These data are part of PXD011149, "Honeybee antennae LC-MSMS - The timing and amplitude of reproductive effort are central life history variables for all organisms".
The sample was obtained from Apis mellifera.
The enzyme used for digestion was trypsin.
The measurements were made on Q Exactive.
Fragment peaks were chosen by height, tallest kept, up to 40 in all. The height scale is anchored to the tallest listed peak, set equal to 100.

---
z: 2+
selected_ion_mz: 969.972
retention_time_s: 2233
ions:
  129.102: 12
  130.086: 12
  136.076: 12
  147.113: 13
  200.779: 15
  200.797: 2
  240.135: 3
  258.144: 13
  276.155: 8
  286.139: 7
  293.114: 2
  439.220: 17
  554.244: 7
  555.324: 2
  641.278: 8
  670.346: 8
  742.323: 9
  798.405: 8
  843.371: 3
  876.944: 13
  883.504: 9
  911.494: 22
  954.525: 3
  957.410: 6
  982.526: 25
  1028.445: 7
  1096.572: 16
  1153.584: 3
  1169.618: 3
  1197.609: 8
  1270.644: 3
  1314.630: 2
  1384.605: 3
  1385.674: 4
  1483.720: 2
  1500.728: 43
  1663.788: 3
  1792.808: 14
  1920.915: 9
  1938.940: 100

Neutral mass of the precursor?
1937.929 Da, calculated as (m/z − 1.00728) × 2.

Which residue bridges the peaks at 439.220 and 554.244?
The spacing comes out at 115.024. That corresponds to aspartate (D), residue mass 115.027.

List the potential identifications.
ADVIRDQIANTTSDYEK - very strong

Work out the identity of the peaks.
{"1938.940": "parent+", "1500.728": "b(14)+", "982.526": "b(9)+", "911.494": "b(8)+", "439.220": "y(3)+", "1096.572": "b(10)+", "1792.808": "b(16)+", "876.944": "y(15)++", "258.144": "a(3)+", "147.113": "y(1)+", "129.102": "y(1)-H2O+", "136.076": "Imm-Y", "130.086": "y(1)-NH3+", "883.504": "a(8)+", "742.323": "y(6)+", "670.346": "b(6)+", "276.155": "y(2)+", "641.278": "y(5)+", "1197.609": "b(11)+", "798.405": "b(7)+", "1028.445": "y(9)+", "554.244": "y(4)+", "286.139": "b(3)+", "957.410": "y(8)+", "843.371": "y(7)+", "1663.788": "b(15)+", "1169.618": "a(11)+", "1384.605": "y(12)+", "555.324": "b(5)+", "1483.720": "b(14)-NH3+", "293.114": "internal YE"}

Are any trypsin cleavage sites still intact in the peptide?
Missed after R5; count 1.

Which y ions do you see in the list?
y1, y2, y3, y4, y5, y6, y7, y8, y9, y12 and y15.

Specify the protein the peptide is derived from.
Heat shock protein 60A (409384, A0A7M7R753), residues 366 to 382.